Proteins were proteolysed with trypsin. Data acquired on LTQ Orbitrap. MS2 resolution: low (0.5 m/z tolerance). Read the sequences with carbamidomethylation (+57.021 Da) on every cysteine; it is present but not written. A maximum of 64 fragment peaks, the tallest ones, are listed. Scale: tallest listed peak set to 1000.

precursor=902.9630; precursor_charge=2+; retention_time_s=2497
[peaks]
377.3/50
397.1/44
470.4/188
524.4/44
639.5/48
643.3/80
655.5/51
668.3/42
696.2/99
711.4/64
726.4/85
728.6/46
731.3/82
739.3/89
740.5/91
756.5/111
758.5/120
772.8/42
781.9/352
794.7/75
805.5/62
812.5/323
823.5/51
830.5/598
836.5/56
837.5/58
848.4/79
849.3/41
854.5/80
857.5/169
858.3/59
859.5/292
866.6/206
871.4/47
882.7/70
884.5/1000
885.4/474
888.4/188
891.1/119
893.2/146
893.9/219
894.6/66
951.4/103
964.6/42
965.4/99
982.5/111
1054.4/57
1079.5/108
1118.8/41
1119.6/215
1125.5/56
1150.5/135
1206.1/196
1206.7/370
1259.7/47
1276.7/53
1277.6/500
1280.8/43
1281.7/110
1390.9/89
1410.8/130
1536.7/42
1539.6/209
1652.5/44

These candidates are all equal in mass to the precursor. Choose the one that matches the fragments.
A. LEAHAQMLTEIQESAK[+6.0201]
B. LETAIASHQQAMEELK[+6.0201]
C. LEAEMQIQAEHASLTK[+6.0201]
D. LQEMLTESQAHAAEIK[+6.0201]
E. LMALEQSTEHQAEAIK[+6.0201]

B, LETAIASHQQAMEELK[+6.0201]. Series b and y, matched ions: 3 for A, 21 for B, 3 for C, 4 for D and 3 for E.

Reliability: 0.99
Peak labels: 377.3 -> y3-H2O; 397.1 -> b4-H2O; 524.4 -> y4; 639.5 -> y11(2+); 655.5 -> y5; 668.3 -> b7-H2O; 696.2 -> y12(2+); 726.4 -> y6; 731.3 -> y13(2+); 772.8 -> y14-H2O(2+); 781.9 -> y14(2+); 805.5 -> b8-H2O; 823.5 -> b8; 836.5 -> y7-H2O; 854.5 -> y7; 893.9 -> parent-H2O(2+); 951.4 -> b9; 965.4 -> y8-NH3; 982.5 -> y8; 1079.5 -> b10; 1119.6 -> y9; 1150.5 -> b11; 1206.7 -> y10; 1259.7 -> y11-H2O; 1277.6 -> y11; 1281.7 -> b12; 1390.9 -> y12; 1410.8 -> b13; 1539.6 -> b14